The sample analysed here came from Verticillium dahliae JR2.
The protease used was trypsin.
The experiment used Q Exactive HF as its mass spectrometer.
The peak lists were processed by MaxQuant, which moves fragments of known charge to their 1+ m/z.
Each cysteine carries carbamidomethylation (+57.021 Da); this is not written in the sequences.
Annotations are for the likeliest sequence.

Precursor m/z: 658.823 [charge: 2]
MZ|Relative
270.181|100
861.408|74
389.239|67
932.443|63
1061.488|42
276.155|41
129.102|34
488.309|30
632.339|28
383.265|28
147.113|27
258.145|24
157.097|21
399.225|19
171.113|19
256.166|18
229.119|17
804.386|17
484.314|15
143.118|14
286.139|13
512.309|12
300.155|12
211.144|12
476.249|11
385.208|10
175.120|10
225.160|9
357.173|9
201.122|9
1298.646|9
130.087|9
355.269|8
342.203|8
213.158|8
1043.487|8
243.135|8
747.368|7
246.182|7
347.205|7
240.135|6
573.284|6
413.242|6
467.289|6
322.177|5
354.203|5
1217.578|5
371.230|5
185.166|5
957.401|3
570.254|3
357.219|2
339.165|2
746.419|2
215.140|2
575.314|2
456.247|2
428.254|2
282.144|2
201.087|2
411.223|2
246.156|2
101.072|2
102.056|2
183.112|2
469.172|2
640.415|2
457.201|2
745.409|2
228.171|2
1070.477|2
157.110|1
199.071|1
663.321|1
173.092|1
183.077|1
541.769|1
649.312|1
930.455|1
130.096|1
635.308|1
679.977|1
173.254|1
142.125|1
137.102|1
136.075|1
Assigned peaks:
y1+ +R	175.120
y2+ +A	246.156
y3+ +T	347.205
y4+ +E	476.249
y5+ +V	575.314
y6+ +G	632.339
y7+ +D	747.368
y8+ +G	804.386
y9+ +G	861.408
y10+ +A	932.443
y11+ +E	1061.488
y13+ +GV	1217.578
b2+ +VG	157.097
b3+ +V	256.166
b4+ +E	385.208
b5+ +A	456.247
y1-H2O+	157.110
y11-H2O+	1043.487
a2+	129.102
a3+	228.171
a5+	428.254
internal VEA-H2O	282.144
internal GVE	286.139
internal VEA	300.155
immonium E	102.056
Putative IDs:
1. VGVEAGGDGVETAR (very high)
PTMs: none
Molecular formula: C53H89N17O22
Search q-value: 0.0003
From protein: Tryptophan synthase (BJF96_g1272, A0A2J8E7Z8)
Protein's organism: Verticillium dahliae
Neutral mass: 1315.631 Da
Peptide ends: one end was not made by the enzyme